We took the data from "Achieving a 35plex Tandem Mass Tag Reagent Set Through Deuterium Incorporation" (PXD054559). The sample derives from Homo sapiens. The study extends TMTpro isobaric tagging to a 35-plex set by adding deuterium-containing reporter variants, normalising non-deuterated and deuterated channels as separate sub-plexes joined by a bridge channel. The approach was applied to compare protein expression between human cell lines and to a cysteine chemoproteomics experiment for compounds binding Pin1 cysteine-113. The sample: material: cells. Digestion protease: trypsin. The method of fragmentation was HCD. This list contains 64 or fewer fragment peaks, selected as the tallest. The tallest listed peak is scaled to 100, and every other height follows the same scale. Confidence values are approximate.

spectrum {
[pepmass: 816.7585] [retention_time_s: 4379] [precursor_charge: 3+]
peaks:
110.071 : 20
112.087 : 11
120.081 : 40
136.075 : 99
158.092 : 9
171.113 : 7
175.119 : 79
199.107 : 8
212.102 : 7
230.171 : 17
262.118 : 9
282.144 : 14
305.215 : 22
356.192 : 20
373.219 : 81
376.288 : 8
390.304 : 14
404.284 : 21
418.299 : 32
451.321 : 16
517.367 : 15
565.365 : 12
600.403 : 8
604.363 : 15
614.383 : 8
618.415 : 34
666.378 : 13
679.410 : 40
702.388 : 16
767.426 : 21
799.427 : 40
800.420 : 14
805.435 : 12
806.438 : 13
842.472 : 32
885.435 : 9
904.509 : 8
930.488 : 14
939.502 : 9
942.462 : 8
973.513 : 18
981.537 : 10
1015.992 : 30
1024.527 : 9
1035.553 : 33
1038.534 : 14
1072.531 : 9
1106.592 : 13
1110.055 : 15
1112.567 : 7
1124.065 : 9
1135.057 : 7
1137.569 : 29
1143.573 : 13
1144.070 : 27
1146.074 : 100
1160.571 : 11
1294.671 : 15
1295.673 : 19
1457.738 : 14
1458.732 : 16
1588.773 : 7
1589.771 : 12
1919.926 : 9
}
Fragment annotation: nothing assigned
Top hit: not identified
Neutral mass: 2447.254 Da